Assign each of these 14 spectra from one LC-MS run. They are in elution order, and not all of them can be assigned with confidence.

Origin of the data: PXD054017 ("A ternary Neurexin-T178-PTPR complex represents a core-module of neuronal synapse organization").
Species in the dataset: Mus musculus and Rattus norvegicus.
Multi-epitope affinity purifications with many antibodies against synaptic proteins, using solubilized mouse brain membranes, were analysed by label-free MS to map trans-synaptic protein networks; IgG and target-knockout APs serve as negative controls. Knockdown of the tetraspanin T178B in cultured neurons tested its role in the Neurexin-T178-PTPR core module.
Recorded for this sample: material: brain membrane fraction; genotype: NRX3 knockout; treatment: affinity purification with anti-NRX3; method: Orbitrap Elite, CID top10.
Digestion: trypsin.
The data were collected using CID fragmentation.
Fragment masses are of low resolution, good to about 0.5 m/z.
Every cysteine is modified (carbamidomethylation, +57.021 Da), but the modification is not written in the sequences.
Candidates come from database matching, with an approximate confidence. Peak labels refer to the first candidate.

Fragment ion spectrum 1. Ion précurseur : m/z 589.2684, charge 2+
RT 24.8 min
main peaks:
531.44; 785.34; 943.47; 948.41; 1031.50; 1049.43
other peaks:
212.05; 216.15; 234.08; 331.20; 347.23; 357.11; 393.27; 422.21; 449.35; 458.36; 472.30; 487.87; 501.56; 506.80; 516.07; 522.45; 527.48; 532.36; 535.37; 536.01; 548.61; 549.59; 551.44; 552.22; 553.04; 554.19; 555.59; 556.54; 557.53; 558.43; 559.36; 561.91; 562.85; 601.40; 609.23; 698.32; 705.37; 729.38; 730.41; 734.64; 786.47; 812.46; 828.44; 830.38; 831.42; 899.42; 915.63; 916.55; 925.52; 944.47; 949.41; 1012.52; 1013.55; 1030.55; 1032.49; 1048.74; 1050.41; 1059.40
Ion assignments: y3 +CSR (422.21) | y5 +EF (698.32) | y6 +S (785.34) | y7 +Y (948.41) | y8 +T (1049.43) | b3 +KTY (393.27) | b5 +SE (609.23) | y8-H2O (1031.50) | b7-NH3 (899.42) | y6 M+1 (786.47) | y7 M+1 (949.41) | y8 M+1 (1050.41)
First choice: KTYSEFCSR
Estimated confidence: very strong
Error: -0.9 ppm | Share of listed intensity explained: 44%

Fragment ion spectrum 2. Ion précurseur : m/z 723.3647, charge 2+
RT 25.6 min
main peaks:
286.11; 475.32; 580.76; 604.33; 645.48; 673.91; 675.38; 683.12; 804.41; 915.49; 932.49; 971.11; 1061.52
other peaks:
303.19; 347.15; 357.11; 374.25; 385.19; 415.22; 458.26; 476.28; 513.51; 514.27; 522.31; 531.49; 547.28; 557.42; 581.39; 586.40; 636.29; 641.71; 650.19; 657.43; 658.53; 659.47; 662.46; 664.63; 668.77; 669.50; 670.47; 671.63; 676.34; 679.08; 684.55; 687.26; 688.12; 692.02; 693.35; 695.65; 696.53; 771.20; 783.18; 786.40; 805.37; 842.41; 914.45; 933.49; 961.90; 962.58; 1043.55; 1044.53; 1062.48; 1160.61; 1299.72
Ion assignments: y2 +RK (303.19) | y3 +A (374.25) | y4 +T (475.32) | y5 +E (604.33) | y6 +A (675.38) | y7 +E (804.41) | y8 +Q (932.49) | y9 +E (1061.52) | y9^2+ (531.49) | y10 +V (1160.61) | y10^2+ (580.76) | y11^2+ +E (645.48) | y12^2+ +G (673.91) | b3 +VGE (286.11) | b4 +V (385.19) | b5 +E (514.27) | b8 +QEA (842.41) | b12 (1299.72) | y4-NH3 (458.26) | y5-H2O (586.40) | y7-H2O (786.40) | y8-H2O (914.45) | y8-NH3 (915.49) | y9-H2O (1043.55) | y4 M+1 (476.28) | y6 M+1 (676.34) | y7 M+1 (805.37) | y8 M+1 (933.49) | y9 M+1 (1062.48)
First choice: VGEVEQEAETARK
Estimated confidence: very strong
Error: -0.6 ppm | Share of listed intensity explained: 67%

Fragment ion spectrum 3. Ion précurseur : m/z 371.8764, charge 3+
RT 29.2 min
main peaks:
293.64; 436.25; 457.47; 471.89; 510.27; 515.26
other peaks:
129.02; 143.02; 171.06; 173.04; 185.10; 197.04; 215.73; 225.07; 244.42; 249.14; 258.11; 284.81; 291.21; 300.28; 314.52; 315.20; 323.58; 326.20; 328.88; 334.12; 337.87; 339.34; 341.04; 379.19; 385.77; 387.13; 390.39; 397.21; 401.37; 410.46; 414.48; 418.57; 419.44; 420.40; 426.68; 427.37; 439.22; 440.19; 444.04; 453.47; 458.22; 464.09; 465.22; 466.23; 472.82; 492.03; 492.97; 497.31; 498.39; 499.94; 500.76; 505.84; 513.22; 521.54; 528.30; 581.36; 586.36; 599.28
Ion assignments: no assignments
First choice: unidentified

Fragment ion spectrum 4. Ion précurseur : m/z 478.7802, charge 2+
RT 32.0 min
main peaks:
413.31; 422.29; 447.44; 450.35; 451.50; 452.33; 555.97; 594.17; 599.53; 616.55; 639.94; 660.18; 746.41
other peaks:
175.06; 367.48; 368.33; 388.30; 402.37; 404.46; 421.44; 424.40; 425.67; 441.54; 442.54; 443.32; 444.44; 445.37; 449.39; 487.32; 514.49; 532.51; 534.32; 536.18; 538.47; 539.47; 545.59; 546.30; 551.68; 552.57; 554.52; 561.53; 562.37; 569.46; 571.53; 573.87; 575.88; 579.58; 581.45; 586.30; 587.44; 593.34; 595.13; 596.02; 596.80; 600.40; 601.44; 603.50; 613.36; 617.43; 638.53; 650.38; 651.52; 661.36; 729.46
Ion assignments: no assignments
First choice: unknown

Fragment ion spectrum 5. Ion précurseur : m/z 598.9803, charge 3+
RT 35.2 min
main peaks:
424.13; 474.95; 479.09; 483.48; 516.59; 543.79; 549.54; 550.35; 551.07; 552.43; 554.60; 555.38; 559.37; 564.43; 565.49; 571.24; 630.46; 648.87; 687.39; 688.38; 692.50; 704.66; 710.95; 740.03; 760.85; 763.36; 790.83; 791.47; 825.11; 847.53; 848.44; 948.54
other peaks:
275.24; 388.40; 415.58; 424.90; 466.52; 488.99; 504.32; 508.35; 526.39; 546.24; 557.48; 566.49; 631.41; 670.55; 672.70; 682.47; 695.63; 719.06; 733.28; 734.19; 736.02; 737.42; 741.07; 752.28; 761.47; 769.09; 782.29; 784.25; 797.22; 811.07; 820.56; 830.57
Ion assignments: no assignments
First choice: no peptide assigned

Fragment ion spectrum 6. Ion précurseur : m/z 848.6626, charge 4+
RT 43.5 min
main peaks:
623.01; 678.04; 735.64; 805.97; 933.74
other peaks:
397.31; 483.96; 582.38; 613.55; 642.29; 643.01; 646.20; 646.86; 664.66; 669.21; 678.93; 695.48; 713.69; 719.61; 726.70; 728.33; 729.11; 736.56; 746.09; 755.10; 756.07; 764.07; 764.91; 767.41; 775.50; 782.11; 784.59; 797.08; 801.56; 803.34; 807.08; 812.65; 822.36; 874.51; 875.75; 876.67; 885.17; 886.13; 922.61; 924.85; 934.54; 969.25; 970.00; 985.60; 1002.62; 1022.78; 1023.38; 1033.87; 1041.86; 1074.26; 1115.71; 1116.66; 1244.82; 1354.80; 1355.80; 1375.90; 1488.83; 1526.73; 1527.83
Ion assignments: no assignments
First choice: no peptide assigned

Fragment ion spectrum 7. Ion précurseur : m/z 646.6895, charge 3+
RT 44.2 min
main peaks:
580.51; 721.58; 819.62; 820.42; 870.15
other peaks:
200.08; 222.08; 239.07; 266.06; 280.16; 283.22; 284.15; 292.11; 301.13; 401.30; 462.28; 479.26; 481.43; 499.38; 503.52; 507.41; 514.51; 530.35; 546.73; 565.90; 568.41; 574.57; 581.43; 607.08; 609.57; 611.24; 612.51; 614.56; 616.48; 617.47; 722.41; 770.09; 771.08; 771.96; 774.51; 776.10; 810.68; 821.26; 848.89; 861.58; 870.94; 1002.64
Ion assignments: y4 (530.35) | y13^2+ (721.58) | y13^3+ (481.43) | y14^2+ +V (771.08) | y14^3+ (514.51) | y15^2+ +P (819.62) | y15^3+ (546.73) | y16^2+ +T (870.15) | b3 +AQT (301.13) | y15-H2O^2+ (810.68) | y16-H2O^3+ (574.57) | b3-NH3 (284.15) | y10^2+ or y16^3+ (580.51)
First choice: AQTPVPGKGPFGRDELLR
Estimated confidence: strong
Error: -0.8 ppm | Share of listed intensity explained: 74%

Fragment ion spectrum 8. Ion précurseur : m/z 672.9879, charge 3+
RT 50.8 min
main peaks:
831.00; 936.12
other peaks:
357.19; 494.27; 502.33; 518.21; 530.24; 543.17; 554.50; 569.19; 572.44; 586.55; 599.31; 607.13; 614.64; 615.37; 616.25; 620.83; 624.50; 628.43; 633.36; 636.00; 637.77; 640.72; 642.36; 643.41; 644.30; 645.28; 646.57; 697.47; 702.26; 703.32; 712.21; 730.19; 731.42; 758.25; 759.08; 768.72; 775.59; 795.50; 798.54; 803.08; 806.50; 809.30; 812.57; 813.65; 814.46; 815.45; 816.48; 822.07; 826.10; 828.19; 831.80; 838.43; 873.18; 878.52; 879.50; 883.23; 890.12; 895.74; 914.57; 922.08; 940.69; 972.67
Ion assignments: no assignments
First choice: none found

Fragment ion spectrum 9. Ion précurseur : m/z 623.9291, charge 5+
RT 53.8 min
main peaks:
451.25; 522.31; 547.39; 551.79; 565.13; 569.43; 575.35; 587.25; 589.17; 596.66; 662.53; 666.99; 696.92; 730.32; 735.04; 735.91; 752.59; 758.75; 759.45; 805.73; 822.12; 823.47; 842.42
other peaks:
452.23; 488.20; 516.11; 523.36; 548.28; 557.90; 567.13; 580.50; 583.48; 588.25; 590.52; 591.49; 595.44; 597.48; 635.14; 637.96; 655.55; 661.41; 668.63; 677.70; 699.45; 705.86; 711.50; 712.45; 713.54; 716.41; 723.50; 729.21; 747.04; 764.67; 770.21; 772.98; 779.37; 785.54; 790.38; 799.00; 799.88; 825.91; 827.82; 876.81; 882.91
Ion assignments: no assignments
First choice: unknown

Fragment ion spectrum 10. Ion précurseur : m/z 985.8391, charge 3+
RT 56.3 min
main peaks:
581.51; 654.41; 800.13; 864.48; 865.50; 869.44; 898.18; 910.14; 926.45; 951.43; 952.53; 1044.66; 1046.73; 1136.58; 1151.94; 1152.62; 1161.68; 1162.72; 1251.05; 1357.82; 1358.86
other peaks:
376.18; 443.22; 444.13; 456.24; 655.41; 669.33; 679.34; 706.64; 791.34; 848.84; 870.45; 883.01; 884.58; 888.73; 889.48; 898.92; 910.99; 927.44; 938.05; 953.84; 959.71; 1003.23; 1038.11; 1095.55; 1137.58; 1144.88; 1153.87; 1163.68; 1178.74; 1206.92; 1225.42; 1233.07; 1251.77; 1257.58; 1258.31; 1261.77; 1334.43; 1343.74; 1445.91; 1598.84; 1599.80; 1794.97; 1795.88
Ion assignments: y4 (456.24) | y6 +PT (654.41) | y8 +PL (864.48) | y9 +S (951.43) | y11 +PI (1161.68) | y11^2+ (581.51) | y13 +PV (1357.82) | y13^2+ (679.34) | y24^2+ (1257.58) | b5 (443.22) | b7 +PE (669.33) | b9 +AE (869.44) | b10 +G (926.45) | b12 +PL (1136.58) | b16 (1598.84) | b16^2+ (800.13) | b17^2+ +P (848.84) | b18 +V (1794.97) | b18^2+ (898.18) | b20^2+ +PI (1003.23) | b21^2+ +S (1046.73) | b23^2+ +PL (1151.94) | b25^2+ +PT (1251.05) | b16-NH3^2+ or b16-H2O^2+ (791.34) | y6 M+1 (655.41) | y8 M+1 (865.50) | b9 M+1 (870.45) | b10 M+1 (927.44) | y9 M+1 (952.53) | b12 M+1 (1137.58) | y13 M+1 (1358.86) | b18 M+1 (1795.88)
First choice: RASGAPEAEGPLSCQSPVPISPLPTPSPR
Estimated confidence: strong
Error: +1.2 ppm | Share of listed intensity explained: 64% | Protein: calcium/calmodulin-dependent protein kinase (Camk2b, Q5SVJ0) | Residues: 421-449 | Taxon: Mus musculus

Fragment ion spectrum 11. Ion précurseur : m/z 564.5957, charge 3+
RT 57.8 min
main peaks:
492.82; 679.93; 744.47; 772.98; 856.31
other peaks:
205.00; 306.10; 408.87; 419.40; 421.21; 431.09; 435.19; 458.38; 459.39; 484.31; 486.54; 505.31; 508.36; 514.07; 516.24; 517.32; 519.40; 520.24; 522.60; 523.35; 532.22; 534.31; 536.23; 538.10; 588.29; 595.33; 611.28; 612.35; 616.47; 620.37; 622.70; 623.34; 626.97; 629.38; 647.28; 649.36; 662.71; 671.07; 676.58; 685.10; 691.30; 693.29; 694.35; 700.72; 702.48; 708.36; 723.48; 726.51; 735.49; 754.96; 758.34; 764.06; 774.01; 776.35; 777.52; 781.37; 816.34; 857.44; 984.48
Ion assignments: y2 +MR (306.10) | y3 +E (435.19) | y5 +EE (693.29) | y6 +Y (856.31) | y7 +K (984.48) | y7^2+ (492.82) | y9^2+ +FI (622.70) | y10^2+ +N (679.93) | y11^2+ +E (744.47) | y12^2+ +G (772.98) | b2 +FG (205.00) | b5 +ENF (595.33) | b6 +I (708.36) | b10^2+ (629.38) | y10-H2O^2+ (671.07) | y11-H2O^2+ (735.49) | y12-H2O^2+ (764.06) | b4-NH3 (431.09) | y5 M+1 (694.35) | y6 M+1 (857.44)
First choice: FGENFIKYEEEMR
Estimated confidence: very strong
Error: -0.5 ppm | Share of listed intensity explained: 57%

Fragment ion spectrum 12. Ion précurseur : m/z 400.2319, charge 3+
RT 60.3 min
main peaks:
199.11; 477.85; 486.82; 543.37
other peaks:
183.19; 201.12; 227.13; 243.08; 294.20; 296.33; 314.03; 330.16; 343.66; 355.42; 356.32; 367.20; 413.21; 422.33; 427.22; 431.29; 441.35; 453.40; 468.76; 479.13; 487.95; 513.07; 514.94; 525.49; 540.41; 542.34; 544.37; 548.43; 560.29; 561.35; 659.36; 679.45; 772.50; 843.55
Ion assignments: no assignments
First choice: not identified

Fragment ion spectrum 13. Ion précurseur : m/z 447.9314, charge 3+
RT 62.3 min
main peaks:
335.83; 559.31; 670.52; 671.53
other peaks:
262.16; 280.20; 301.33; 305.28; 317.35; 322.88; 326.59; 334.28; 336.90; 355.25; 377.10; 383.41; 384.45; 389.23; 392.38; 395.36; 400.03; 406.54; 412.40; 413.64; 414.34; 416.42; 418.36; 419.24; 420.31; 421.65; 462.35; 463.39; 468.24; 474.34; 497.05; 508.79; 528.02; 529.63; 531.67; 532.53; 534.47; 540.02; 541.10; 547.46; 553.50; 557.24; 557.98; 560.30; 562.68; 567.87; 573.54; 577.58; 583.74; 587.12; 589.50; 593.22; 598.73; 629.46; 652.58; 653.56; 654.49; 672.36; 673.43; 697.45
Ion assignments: y5 (573.54) | y6 +P (670.52) | y6^2+ (335.83) | b2 +TC (262.16) | b4 +SI (462.35) | b5 +P (559.31) | b5^2+ (280.20) | b4 M+1 (463.39) | b5 M+1 (560.30) | y6 M+1 (671.53)
First choice: TCSIPIPTIIVK
Estimated confidence: strong
Error: -1.0 ppm | Share of listed intensity explained: 55%

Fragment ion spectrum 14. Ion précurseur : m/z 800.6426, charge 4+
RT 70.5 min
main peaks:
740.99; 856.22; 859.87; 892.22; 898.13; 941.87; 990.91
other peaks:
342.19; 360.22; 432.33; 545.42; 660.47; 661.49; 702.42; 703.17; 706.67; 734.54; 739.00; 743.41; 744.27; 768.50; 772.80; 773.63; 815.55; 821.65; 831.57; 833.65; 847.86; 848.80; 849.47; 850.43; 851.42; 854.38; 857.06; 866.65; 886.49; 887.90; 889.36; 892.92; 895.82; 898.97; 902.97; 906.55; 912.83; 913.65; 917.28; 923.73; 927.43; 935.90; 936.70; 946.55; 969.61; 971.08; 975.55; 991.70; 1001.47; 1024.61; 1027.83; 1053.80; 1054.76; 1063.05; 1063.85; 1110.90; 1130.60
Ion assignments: y4 (432.33) | y5 +L (545.42) | y6 +D (660.47) | y7 +I (773.63) | y8 +L (886.49) | y9 +D (1001.47) | y10 +E (1130.60) | y15^2+ (856.22) | y19^3+ (702.42) | y20^3+ +D (740.99) | y23^3+ +NEI (859.87) | y24^3+ +D (898.13) | y25^3+ +M (941.87) | y26^3+ +F (990.91) | b3-H2O (360.22) | y24-H2O^3+ or y24-NH3^3+ (892.22) | y6 M+1 (661.49)
First choice: ETFMDNEIDGSHLPNLQKEDLIDLGVTR
Estimated confidence: very strong
Error: -2.8 ppm | Share of listed intensity explained: 61%